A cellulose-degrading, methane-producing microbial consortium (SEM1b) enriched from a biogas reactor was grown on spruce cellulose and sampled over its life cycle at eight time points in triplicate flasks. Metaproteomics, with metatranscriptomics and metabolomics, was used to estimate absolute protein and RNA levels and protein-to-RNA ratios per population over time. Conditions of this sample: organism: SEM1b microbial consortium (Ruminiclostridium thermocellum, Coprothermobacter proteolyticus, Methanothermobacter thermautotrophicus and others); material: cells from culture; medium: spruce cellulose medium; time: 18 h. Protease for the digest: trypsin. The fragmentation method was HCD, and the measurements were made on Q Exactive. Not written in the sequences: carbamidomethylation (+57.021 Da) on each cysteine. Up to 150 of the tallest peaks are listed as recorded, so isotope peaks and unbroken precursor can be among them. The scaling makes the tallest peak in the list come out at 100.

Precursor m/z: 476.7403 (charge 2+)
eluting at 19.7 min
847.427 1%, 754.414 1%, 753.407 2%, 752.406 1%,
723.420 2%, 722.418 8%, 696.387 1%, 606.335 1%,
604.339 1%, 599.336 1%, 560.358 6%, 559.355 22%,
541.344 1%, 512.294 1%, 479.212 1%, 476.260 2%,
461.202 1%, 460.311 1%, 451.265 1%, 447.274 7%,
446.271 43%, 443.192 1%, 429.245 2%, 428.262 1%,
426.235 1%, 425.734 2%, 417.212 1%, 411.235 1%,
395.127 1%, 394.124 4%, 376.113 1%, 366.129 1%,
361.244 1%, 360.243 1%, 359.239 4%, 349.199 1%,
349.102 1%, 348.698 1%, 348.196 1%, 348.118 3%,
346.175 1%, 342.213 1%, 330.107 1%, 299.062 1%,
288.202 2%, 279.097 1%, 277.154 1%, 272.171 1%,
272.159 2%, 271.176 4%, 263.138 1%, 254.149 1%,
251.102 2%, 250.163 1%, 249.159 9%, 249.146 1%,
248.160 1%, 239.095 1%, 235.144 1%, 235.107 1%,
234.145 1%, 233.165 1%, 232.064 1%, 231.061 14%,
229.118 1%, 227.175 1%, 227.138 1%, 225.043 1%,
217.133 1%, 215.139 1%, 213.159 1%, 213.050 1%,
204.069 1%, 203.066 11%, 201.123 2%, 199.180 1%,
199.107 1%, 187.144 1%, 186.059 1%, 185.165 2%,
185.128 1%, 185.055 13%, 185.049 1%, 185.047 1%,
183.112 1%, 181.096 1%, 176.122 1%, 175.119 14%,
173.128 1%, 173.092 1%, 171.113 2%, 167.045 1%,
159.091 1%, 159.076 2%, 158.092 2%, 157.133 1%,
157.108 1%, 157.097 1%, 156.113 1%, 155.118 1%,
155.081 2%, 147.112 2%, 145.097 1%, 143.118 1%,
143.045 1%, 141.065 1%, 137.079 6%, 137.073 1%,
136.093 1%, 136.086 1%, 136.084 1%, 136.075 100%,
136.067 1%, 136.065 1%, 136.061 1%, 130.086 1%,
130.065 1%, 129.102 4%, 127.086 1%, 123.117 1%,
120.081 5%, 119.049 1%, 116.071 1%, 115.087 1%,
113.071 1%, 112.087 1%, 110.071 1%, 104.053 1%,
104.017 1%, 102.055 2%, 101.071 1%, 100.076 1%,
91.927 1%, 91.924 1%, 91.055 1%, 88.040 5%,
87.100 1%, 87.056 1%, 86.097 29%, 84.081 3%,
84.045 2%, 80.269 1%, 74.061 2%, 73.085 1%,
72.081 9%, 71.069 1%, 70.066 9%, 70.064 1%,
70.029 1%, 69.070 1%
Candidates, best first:
1. DDYISALR | 0.99
Elemental formula: C41H65N11O15
Calculated mass: 951.4662 Da
Explained intensity: 72%
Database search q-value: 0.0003
Protein: Uncharacterized protein (COPRO5265_1216, B5Y9S5)
Protein's organism: Coprothermobacter proteolyticus
Neutral mass: 951.466 Da
Order not fixed by the main ion series: none
Identified fragments: 175.119 [y1] | 288.202 [y2] | 359.239 [y3] | 446.271 [y4] | 559.355 [y5] | 722.418 [y6] | 231.061 [b2] | 394.124 [b3] | 157.108 [y1-H2O] | 158.092 [y1-NH3] | 271.176 [y2-NH3] | 342.213 [y3-NH3] | 428.262 [y4-H2O] | 429.245 [y4-NH3] | 541.344 [y5-H2O] | 213.050 [b2-H2O] | 376.113 [b3-H2O] | 88.040 [a1] | 203.066 [a2] | 366.129 [a3] | 141.065 [int(SA-H2O)] | 157.133 [int(AL-CO)] | 159.076 [int(SA)] | 173.128 [int(IS-CO)] | 183.112 [int(IS-H2O)] | 185.128 [int(AL)] | 201.123 [int(IS)] | 249.159 [int(YI-CO)] | 251.102 [int(DY-CO)] | 254.149 [int(ISA-H2O)] | 272.159 [int(ISA)] | 277.154 [int(YI)] | 279.097 [int(DY)] | 479.212 [int(DYIS)] | 86.097 [imm L/I] | 112.087 [imm R-NH3] | 136.075 [imm Y] | 87.100 [imm L/I isotope] | 176.122 [y1 isotope] | 204.069 [a2 isotope] | 232.064 [b2 isotope] | 250.163 [int(YI-CO) isotope] | 360.243 [y3 isotope] | 395.127 [b3 isotope] | 447.274 [y4 isotope] | 560.358 [y5 isotope] | 723.420 [y6 isotope]